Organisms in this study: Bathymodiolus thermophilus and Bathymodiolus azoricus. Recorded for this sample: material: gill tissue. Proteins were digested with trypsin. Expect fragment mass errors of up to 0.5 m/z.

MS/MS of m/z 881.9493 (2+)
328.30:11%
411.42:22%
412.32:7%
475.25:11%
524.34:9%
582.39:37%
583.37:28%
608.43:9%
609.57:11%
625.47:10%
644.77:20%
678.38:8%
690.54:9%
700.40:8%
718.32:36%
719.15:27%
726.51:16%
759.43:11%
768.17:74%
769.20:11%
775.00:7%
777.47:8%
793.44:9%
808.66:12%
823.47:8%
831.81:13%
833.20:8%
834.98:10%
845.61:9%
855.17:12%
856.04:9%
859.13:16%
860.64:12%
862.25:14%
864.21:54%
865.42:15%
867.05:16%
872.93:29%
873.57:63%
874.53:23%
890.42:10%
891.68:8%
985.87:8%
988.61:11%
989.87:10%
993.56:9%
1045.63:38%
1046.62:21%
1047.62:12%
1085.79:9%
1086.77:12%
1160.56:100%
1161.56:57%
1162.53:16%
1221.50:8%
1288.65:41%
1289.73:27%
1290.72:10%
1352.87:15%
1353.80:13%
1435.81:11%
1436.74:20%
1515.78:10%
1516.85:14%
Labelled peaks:
ion	m/z
y3 +YTK	411.42
y4 +I	524.34
y5 +T	625.47
y6 +T	726.51
y7 +F	873.57
y8 +D	988.61
y9 +G	1045.63
y10 +D	1160.56
y11 +K	1288.65
y12 +F	1435.81
y13²⁺ +V	768.17
b3 +VEV	328.30
b4 +F	475.25
b8	890.42
b12	1352.87
b13 +Y	1515.78
y5-NH3	608.43
y13-H2O	1516.85
y14-H2O²⁺	823.47
b6-H2O	700.40
a6	690.54
b6 or y12²⁺	718.32
p-H2O²⁺	872.93
y3+i	412.32
y7+i	874.53
y9+i	1046.62
y10+i	1161.56
y11+i	1289.73
b12+i	1353.80
Matches:
  VEVFKDGDFTTIYTK - 99%
Modifications: none | Formula: C82H123N17O26 | Theoretical neutral mass: 1761.8825 Da | Mass error: +0.9 ppm | Order taken from the database: V1-E2, T14-K15